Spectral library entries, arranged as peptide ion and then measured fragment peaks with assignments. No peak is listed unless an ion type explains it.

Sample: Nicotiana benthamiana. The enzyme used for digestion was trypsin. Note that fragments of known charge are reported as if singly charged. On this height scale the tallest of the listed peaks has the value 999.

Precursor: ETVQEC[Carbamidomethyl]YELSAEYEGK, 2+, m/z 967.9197
101.071/181 "Q immonium"
129.102/170 "y1-H2O+"
133.043/67 "C(cam) immonium"
136.076/152 "Y immonium"
147.113/109 "y1+"
186.124/84 "y2-H2O+"
203.103/109 "a2+"
204.134/518 "y2+"
213.087/523 "b2-H2O+"
228.134/571 "int. VQ"
230.114/113 "int. QE-CO"
231.098/264 "b2+"
258.109/417 "int. QE"
293.113/159 "int. YE"
312.155/544 "b3-H2O+"
315.166/216 "y3-H2O+"
329.182/269 "int. TVQ"
330.166/79 "b3+"
333.177/267 "y3+"
357.177/139 "int. VQE"
418.139/133 "int. QEC[Carbamidomethyl]"
440.214/265 "b4-H2O+"
453.145/117 "int. EC[Carbamidomethyl]Y"
458.224/102 "b4+"
496.240/616 "y4+"
569.257/274 "b5-H2O+"
587.267/127 "b5+"
625.283/349 "y5+"
696.321/406 "y6+"
783.352/999 "y7+"
896.436/665 "y8+"
1007.468/107 "y9-H2O+"
1025.479/619 "y9+"
1188.543/603 "y10+"
1348.573/781 "y11+"
1459.606/134 "y12-H2O+"
1477.617/605 "y12+"
1587.664/274 "y13-H2O+"
1588.648/129 "y13-NH3+"
1605.674/155 "y13+"
Confidence: 0.99

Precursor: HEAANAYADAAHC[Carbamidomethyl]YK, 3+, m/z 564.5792
110.072/386 "H immonium"
129.102/191 "y1-H2O+"
130.086/63 "y1-NH3+"
136.076/999 "Y immonium"
147.113/94 "y1+"
159.076/42 "int. AD-CO"
186.087/23 "int. AN"
187.071/51 "int. AD"
207.113/56 "int. AY-CO"
235.108/42 "int. AY"
239.114/50 "a2+"
249.098/42 "b2-H2O+"
257.124/25 "int. AAN"
267.109/144 "b2+"
298.097/61 "int. HC[Carbamidomethyl]"
304.136/63 "y4++"
310.176/30 "y2+"
320.135/29 "b3-H2O+"
338.146/49 "b3+"
350.134/31 "int. YAD"
395.168/24 "int. DAAH"
409.183/73 "b4+"
470.207/157 "y3+"
523.226/310 "b5+"
566.268/69 "a6+"
576.252/23 "b6-H2O+"
577.236/50 "b6-NH3+"
594.263/878 "b6+"
607.266/195 "y4+"
678.303/170 "y5+"
729.331/29 "a7+"
740.300/25 "b7-NH3+"
749.340/213 "y6+"
757.326/174 "b7+"
828.362/28 "b8+"
864.367/343 "y7+"
917.393/31 "y8-H2O+"
935.404/402 "y8+"
943.389/62 "b9+"
1098.467/82 "y9+"
1169.506/25 "y10+"
1691.723/36 "precursor+"
Confidence: 0.99

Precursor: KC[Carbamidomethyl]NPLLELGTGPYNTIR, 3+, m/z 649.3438
102.055/152 "E immonium"
127.087/32 "int. GP-CO"
136.076/135 "Y immonium"
141.066/34 "int. GT-H2O"
155.081/56 "int. GP"
159.076/53 "int. GT"
171.113/41 "int. LG"
175.119/173 "y1+"
183.149/42 "int. PL-CO"
197.128/34 "int. TI-H2O"
199.181/123 "int. LL-CO"
211.144/42 "int. PL"
215.139/80 "int. TI"
225.123/34 "int. LE-H2O"
227.175/52 "int. LL"
243.134/137 "int. LE"
275.080/33 "int. C[Carbamidomethyl]N"
288.203/46 "y2+"
289.133/29 "b2+"
324.228/31 "int. PLL"
386.149/33 "b3-NH3+"
389.251/61 "y3+"
403.176/127 "b3+"
453.271/55 "int. PLLE"
500.229/63 "b4+"
503.294/185 "y4+"
596.286/31 "b5-NH3+"
613.313/397 "b5+"
666.357/157 "y5+"
726.397/257 "b6+"
763.409/999 "y6+"
820.431/650 "y7+"
838.412/39 "b7-NH3+"
855.440/665 "b7+"
903.471/56 "y8-H2O+"
921.479/233 "y8+"
960.490/521 "y9-H2O+"
968.523/95 "b8+"
978.500/610 "y9+"
1025.545/38 "b9+"
1073.574/175 "y10-H2O+"
1091.585/103 "y10+"
1183.613/36 "b11+"
1202.615/87 "y11-H2O+"
1220.627/41 "y11+"
Confidence: 0.99